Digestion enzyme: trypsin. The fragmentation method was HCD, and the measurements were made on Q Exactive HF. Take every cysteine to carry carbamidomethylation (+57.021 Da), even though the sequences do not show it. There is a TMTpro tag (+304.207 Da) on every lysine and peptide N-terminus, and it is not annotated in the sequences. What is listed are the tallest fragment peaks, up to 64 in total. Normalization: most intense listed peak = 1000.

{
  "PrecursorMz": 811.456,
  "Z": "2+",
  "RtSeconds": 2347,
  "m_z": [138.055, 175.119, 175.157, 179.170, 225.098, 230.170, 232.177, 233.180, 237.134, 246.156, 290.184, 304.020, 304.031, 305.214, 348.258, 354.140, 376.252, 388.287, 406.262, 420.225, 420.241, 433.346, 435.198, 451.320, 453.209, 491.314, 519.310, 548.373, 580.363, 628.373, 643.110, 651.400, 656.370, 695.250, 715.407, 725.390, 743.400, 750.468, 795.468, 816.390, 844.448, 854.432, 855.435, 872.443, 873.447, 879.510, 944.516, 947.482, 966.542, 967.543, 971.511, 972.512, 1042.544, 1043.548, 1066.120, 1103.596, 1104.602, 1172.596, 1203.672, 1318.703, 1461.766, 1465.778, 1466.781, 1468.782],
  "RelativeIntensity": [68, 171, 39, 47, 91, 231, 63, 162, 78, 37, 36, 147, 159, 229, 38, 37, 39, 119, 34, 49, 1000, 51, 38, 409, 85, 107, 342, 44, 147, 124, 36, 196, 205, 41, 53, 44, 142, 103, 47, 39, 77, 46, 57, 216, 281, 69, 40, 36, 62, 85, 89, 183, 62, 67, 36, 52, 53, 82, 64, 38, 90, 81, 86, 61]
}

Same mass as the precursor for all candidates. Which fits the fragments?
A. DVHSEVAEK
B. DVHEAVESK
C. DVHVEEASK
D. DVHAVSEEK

Answer: A
Matched ions (b and y): 14 for A, 6 for B, 6 for C and 8 for D.

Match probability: 99%
Ions assigned: internal HS (225.10) | internal VH (237.13) | whole tag (305.21) | internal HSE (354.14) | b1 (420.24) | y1 (451.32) | internal VHSE (453.21) | a2 (491.31) | b2 (519.31) | y2 (580.36) | a3 (628.37) | y3 (651.40) | b3 (656.37) | a4 (715.41) | b4-18 (725.39) | b4 (743.40) | y4 (750.47) | a5 (844.45) | b5-18 (854.43) | b5 (872.44) | y5 (879.51) | y6 (966.54) | b6 (971.51) | b7 (1042.54) | b7 iso1 (1043.55) | y7 (1103.60) | y7 iso1 (1104.60)